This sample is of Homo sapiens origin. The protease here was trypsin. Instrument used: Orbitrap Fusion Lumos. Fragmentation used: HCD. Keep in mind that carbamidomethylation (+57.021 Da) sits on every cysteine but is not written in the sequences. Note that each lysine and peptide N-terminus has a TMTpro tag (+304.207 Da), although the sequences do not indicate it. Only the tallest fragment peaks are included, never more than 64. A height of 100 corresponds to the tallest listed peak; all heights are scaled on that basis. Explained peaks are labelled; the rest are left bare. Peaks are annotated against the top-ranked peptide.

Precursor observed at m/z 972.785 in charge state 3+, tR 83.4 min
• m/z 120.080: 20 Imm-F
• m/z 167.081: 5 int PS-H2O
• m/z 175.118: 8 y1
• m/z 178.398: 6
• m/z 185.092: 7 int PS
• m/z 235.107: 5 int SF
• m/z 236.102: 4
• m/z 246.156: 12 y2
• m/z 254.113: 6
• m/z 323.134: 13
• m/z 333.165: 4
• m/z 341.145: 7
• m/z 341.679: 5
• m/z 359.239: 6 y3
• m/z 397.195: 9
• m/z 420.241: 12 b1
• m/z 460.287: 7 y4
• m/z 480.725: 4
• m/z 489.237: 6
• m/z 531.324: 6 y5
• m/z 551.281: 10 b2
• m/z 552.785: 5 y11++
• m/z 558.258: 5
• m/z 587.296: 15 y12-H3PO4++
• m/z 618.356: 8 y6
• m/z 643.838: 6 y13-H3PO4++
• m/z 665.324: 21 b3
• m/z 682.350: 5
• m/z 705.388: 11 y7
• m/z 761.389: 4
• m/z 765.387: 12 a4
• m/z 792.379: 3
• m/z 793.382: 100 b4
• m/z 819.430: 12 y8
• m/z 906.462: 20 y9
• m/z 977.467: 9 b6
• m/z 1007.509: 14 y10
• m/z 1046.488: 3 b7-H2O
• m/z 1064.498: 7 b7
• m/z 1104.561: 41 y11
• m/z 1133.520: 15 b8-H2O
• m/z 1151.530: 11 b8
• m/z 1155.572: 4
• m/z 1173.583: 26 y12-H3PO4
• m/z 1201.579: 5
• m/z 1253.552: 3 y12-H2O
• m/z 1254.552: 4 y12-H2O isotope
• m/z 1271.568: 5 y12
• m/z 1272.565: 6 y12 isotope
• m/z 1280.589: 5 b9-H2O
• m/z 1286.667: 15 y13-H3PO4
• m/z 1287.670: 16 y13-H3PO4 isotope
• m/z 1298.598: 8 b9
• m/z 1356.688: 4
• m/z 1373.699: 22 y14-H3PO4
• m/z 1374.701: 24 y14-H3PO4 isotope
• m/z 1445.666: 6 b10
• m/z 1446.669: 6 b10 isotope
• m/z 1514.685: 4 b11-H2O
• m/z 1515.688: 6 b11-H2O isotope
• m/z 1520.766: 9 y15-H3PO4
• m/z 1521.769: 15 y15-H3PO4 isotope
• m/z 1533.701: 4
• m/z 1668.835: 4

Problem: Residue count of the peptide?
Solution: It contains 24 residues.

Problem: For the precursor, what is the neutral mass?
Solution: 2915.333 Da = 3 × (m/z − 1.00728).

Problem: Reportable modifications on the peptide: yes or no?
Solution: Yes. Present: phosphorylation on S13.

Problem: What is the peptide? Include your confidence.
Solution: DMNQPSSSFFSIS[+79.9663]PTSNSSATIAR
Confidence: high

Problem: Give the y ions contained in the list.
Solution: y1, y2, y3, y4, y5, y6, y7, y8, y9, y10, y11 and y12.

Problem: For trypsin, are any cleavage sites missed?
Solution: None present.